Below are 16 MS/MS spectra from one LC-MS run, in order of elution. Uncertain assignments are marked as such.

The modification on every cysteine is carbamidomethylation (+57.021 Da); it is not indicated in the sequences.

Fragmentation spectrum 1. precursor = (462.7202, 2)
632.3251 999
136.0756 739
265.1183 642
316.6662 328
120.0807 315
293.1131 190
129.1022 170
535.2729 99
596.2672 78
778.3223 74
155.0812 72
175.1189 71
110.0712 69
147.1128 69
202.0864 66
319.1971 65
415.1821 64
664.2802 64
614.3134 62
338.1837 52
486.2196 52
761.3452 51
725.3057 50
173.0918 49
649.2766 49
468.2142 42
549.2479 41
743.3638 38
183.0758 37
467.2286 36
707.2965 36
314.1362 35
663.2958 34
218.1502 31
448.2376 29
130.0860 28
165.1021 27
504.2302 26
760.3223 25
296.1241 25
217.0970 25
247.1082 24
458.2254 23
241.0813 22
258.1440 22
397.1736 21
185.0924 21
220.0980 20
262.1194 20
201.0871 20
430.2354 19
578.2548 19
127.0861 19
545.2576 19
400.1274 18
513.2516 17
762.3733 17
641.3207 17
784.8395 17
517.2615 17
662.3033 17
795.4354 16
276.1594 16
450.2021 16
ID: YEPSETAK (confidence 0.95)
Peak assignments: 632.3251: y_6 | 136.0756: immonium Y | 265.1183: a_2 | 316.6662: y_6²⁺ | 293.1131: b_2 | 129.1022: y_1-H2O | 535.2729: y_5 | 778.3223: b_7 | 155.0812: TA-H2O internal | 147.1128: y_1 | 319.1971: y_3 | 415.1821: PSET internal | 614.3134: y_6-H2O | 486.2196: PSETA internal | 173.0918: TA internal | 743.3638: y_7-H2O | 314.1362: EPS internal | 218.1502: y_2 | 448.2376: y_4 | 130.0860: y_1-NH3 | 760.3223: b_7-H2O | 296.1241: EPS-H2O internal | 185.0924: PS internal | 517.2615: y_5-H2O

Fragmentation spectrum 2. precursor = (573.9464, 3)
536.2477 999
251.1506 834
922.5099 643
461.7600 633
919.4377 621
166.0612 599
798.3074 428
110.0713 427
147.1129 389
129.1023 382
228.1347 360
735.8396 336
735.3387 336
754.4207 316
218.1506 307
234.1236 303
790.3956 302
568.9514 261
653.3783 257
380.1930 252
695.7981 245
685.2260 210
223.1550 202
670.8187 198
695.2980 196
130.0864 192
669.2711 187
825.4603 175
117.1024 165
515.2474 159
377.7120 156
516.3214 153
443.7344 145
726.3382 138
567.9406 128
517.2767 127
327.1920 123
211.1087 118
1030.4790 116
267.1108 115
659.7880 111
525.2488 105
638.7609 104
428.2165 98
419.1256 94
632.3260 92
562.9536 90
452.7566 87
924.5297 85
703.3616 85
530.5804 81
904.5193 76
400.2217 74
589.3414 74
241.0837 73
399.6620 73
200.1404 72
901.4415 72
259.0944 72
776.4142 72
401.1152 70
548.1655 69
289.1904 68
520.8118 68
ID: no reliable match
Seems to contain ions of: VQESADELQK (2+), giving 147.1129: y_1 | 228.1347: b_2 | 515.2474: b_5 | 632.3260: y_5 | 703.3616: y_6 | 790.3956: y_7 | 919.4377: y_8

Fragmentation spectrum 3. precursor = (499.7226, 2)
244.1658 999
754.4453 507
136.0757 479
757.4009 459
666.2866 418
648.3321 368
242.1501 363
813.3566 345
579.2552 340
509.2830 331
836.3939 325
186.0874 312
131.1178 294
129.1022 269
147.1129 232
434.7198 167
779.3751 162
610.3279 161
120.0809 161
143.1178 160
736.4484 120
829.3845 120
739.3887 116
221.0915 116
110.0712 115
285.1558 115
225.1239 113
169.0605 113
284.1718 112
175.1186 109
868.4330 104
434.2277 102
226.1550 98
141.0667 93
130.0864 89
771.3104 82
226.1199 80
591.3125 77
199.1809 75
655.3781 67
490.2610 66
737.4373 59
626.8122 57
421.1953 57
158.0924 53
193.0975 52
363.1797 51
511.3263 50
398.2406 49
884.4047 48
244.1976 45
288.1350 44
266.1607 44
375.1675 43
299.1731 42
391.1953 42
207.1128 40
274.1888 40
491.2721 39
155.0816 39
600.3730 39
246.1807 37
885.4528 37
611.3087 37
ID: ANFSGMSER (confidence 0.80) or none of these (confidence 0.20)
Peak assignments: 666.2866: y_6 | 813.3566: y_7 | 579.2552: y_5 | 186.0874: b_2 | 120.0809: immonium F | 169.0605: b_2-NH3 | 175.1186: y_1 | 158.0924: a_2 | 391.1953: y_3
Likely also present: VGQLLKDPK (2+), giving 147.1129: y_1 | 244.1658: y_2 | 285.1558: b_3 | 398.2406: b_4 | 511.3263: b_5 | 600.3730: y_5 | 754.4453: b_7

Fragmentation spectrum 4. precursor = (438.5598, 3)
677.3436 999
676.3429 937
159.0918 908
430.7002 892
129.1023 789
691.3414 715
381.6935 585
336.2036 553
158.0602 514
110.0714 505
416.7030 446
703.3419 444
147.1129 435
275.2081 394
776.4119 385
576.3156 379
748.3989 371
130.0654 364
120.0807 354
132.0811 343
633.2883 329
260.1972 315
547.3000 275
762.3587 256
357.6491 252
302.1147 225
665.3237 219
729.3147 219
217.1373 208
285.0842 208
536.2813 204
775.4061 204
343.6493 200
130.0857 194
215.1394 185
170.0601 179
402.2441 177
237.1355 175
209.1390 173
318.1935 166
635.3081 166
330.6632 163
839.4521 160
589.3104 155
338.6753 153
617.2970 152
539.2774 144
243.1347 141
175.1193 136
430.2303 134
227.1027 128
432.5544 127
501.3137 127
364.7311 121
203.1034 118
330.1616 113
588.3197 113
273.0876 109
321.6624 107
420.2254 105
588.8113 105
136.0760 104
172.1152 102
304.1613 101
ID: no peptide assigned

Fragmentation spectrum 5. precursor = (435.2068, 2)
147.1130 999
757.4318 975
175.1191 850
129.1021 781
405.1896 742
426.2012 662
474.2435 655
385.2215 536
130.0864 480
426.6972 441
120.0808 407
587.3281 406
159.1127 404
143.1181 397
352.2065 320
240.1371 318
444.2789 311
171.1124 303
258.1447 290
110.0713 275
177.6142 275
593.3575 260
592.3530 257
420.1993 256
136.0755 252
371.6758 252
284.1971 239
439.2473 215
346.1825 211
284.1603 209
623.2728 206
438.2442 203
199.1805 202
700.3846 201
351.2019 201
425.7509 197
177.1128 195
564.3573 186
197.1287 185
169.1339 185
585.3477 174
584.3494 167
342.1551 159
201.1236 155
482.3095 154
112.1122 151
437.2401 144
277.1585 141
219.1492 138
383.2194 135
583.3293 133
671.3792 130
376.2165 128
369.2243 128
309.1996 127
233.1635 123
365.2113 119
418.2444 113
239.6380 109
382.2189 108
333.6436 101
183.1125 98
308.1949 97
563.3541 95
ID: no confident match
Seems to contain ions of: IGLIQGNR (2+), giving 171.1124: b_2 | 175.1191: y_1 | 284.1971: b_3 | 346.1825: y_3 | 474.2435: y_4 | 587.3281: y_5 | 757.4318: y_7

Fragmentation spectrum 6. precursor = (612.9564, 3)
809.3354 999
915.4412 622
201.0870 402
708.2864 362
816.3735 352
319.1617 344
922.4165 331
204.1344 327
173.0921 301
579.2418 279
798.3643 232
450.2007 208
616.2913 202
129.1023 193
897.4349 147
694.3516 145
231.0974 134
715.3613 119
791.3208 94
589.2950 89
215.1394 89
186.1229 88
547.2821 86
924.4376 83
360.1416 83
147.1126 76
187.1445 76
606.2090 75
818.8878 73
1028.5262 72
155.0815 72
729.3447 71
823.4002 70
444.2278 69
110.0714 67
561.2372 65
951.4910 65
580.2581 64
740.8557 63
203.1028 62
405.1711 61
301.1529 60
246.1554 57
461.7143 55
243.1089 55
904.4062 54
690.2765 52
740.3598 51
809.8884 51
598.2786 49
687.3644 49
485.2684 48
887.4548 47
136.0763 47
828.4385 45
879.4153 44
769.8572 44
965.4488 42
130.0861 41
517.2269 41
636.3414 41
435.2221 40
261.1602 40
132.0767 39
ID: unassigned

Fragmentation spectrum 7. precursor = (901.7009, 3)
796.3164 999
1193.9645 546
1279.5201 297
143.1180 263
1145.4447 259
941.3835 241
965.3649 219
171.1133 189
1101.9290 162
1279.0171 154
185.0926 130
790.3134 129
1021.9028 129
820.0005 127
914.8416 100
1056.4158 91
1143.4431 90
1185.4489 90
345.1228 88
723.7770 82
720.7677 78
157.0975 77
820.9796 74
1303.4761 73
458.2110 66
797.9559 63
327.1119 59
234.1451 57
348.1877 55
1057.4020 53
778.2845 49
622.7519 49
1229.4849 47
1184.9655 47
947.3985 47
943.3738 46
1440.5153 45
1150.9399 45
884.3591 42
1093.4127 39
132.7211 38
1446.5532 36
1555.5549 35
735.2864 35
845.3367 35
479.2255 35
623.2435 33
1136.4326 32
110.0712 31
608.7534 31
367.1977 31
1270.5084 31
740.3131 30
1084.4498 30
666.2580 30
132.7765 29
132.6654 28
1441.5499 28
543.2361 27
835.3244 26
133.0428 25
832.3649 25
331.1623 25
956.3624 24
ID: no confident match

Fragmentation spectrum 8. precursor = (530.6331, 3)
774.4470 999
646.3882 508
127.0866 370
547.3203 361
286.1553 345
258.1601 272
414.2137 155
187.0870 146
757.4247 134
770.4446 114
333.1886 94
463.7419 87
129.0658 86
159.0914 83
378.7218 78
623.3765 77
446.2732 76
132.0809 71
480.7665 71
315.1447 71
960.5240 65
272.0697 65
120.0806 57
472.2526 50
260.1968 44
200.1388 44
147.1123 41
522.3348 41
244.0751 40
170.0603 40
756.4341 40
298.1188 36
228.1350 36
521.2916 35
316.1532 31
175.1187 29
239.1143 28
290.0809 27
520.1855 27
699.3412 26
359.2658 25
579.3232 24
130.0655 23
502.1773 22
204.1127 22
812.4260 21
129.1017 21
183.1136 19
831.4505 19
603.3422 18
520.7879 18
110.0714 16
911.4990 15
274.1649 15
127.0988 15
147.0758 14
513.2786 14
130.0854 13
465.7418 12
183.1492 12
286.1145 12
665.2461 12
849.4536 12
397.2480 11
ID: unidentified

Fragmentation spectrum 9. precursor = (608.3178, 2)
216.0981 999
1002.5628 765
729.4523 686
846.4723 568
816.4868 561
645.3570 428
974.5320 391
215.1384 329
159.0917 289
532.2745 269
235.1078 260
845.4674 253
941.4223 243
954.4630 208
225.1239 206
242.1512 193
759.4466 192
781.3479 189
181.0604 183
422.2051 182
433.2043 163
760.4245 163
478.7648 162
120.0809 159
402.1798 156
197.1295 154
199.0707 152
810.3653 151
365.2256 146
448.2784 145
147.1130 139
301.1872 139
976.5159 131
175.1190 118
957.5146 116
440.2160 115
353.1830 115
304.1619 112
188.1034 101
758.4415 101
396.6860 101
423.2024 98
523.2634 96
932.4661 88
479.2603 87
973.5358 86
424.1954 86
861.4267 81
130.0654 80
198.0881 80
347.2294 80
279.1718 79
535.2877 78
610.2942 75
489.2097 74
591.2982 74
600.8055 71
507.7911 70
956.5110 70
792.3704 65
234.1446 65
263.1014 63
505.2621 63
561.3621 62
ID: not identified
Seems to contain ions of: HSQAVEELADQLEQTK (3+), giving 147.1130: y_1 | 424.1954: b_4 | 505.2621: y_4 | 523.2634: b_5 | 781.3479: b_7 | 861.4267: y_7 | 932.4661: y_8

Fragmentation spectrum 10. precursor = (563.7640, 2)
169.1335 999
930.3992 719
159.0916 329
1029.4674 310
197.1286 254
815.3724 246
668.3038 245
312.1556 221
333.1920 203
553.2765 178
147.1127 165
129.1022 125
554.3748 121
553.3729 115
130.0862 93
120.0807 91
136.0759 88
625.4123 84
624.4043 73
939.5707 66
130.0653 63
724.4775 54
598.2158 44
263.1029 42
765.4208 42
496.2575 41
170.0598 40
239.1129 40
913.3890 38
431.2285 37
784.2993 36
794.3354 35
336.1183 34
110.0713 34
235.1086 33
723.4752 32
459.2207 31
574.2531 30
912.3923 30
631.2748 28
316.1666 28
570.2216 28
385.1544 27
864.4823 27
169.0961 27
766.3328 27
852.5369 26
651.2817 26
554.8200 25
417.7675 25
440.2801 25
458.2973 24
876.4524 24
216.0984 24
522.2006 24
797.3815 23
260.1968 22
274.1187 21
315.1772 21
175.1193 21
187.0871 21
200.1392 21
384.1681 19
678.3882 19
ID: no peptide assigned

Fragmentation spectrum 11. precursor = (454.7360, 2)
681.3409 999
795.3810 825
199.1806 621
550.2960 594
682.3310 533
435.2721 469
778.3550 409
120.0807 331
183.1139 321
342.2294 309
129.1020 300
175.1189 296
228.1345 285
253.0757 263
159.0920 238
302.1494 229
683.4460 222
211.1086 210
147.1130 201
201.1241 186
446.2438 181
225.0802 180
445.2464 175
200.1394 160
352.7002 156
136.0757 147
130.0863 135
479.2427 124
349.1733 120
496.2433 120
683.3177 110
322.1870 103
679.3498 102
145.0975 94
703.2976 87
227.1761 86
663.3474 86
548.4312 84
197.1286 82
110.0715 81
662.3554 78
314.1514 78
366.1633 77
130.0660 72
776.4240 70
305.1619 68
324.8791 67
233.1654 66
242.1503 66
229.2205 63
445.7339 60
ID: unassigned

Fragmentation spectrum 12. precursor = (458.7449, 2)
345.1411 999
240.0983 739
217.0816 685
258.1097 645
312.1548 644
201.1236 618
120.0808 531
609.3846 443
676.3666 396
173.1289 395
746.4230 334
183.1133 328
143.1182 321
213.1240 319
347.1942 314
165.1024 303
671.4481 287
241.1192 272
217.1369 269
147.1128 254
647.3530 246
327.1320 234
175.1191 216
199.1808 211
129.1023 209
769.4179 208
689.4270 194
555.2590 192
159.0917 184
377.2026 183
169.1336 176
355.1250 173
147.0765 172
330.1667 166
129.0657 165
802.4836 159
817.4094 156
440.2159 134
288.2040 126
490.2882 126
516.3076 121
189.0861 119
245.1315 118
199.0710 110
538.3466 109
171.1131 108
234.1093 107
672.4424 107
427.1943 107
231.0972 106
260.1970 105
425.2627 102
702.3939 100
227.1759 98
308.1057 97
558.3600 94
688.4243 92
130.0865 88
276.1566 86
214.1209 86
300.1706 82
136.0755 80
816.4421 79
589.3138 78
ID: no confident match

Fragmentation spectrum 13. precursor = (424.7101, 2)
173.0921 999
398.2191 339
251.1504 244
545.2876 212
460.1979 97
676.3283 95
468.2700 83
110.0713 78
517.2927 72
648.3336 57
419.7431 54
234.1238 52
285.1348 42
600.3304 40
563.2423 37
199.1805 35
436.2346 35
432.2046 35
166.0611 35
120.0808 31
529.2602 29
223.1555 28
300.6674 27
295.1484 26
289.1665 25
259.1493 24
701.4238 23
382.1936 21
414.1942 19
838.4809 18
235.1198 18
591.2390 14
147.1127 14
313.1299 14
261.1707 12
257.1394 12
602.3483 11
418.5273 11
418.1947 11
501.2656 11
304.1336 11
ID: not identified

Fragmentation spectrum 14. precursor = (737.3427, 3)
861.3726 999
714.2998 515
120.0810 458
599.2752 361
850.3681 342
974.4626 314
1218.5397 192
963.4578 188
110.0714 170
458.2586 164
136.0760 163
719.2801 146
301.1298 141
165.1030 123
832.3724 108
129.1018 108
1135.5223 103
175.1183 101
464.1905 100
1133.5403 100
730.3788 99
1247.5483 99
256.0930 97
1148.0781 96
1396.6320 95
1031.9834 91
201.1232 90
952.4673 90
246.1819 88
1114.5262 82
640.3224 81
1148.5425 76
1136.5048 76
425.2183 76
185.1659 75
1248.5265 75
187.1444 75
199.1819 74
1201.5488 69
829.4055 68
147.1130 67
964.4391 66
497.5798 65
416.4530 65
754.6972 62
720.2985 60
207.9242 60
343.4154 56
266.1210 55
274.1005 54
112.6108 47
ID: unidentified

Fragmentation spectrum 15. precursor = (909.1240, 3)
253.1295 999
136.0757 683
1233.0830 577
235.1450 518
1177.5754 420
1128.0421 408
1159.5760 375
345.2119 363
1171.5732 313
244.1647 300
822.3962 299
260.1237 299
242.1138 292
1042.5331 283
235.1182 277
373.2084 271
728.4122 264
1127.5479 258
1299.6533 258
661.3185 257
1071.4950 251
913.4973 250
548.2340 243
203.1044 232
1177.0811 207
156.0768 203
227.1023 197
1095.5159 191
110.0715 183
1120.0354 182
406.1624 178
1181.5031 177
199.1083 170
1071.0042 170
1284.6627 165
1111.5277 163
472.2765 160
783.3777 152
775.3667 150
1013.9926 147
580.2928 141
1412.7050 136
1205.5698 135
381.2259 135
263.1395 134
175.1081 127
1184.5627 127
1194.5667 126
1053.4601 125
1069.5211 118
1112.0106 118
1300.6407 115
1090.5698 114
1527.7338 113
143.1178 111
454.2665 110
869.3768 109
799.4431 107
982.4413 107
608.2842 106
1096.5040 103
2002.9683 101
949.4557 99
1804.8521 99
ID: unknown

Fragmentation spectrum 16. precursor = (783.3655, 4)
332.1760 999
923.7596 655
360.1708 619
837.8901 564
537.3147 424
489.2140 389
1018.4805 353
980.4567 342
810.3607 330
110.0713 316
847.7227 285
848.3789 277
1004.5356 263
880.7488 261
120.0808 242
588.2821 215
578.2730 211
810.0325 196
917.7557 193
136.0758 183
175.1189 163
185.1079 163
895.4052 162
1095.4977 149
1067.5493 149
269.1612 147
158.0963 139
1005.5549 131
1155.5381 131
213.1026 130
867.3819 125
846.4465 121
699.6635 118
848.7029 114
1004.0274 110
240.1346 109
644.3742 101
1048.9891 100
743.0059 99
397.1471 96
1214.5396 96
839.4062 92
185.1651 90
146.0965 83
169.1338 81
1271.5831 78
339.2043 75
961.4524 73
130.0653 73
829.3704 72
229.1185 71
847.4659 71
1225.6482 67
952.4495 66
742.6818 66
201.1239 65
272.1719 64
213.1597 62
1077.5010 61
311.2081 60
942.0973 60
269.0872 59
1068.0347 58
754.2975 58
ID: unassigned

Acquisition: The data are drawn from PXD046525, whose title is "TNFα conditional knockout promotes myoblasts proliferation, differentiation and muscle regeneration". The sample comes from Mus musculus. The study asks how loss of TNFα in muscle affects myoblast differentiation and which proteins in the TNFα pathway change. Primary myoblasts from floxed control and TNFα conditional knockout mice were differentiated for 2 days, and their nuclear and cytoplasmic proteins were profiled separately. Sample conditions: material: primary myoblasts; genotype: floxed control (Tnf flox); time: 2 days differentiation; extract: cytoplasmic protein fraction. Cleaved with trypsin. MS instrument: Orbitrap Exploris 480 | fragmentation: HCD.